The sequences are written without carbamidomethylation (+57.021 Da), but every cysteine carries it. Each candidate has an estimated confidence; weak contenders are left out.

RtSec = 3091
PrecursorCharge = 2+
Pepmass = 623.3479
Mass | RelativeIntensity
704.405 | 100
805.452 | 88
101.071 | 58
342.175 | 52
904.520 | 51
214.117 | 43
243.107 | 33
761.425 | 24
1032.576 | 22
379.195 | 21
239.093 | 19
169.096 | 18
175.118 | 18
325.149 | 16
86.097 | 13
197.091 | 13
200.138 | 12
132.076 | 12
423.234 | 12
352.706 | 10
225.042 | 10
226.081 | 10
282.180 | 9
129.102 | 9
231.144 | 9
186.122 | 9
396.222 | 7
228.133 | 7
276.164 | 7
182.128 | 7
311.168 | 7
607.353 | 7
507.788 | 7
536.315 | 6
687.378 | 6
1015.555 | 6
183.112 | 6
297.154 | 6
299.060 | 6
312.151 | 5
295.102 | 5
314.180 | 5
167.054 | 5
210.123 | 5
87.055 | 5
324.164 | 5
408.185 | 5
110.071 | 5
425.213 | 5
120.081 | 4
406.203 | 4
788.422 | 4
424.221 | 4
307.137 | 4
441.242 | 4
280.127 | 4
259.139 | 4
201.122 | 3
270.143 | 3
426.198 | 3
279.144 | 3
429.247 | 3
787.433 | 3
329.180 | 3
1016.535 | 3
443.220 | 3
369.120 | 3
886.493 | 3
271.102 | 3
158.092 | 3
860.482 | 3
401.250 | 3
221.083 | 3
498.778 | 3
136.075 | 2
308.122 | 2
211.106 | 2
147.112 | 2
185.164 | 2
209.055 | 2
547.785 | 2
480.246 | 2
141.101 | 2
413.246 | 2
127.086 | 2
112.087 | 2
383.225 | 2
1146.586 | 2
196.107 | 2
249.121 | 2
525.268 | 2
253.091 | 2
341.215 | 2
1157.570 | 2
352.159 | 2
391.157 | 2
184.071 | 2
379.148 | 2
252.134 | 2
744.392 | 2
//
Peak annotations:
175.118,y1 +R
276.164,y2 +T
423.234,y3 +F
536.315,y4 +L
607.353,y5 +A
704.405,y6 +P
352.706,y6++
805.452,y7 +T
904.520,y8 +V
1032.576,y9 +Q
214.117,b2 +VN
342.175,b3 +Q
441.242,b4 +V
158.092,y1-NH3
259.139,y2-NH3
406.203,y3-NH3
687.378,y6-NH3
788.422,y7-NH3
1015.555,y9-NH3
507.788,y9-H2O++
196.107,b2-H2O
197.091,b2-NH3
324.164,b3-H2O
325.149,b3-NH3
424.221,b4-NH3
525.268,b5-NH3
186.122,a2
314.180,a3
413.246,a4
141.101,internal-PA-CO
169.096,internal-PA
183.112,internal-VT-H2O
200.138,internal-QV-CO
201.122,internal-VT
228.133,internal-QV
243.107,internal-NQ
249.121,internal-FT
252.134,internal-TPA-H2O
270.143,internal-TPA
282.180,internal-PAL
311.168,internal-QVT-H2O
329.180,internal-QVT
383.225,internal-TPAL
429.247,internal-PALF
443.220,internal-NQVT
86.097,imm(L/I)
87.055,imm(N)
101.071,imm(Q)
112.087,imm(R-NH3)
120.081,imm(F)
Proposed sequence: VNQVTPALFTR
Confidence: 0.99
Mods: none | Mass error: -5.2 ppm | Share of listed intensity explained: 74% | Taxon: Nitrospira moscoviensis | Observed mass: 1244.681 Da | Order not shown by the fragments: V1-N2

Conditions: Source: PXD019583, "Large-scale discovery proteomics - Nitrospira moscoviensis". The sample material stems from Nitrospira moscoviensis. The sample: run type: fraction series; strain: M-1; genome: NZ_CP011801.1; material: cells; medium: NOB mineral salts medium with nitrite; setting: membrane bioreactor, steady state; extract: soluble protein fraction, high pH reversed-phase fractionated; fraction: high pH fraction 6. Protein cleavage by trypsin. For these measurements the instrument was Q Exactive.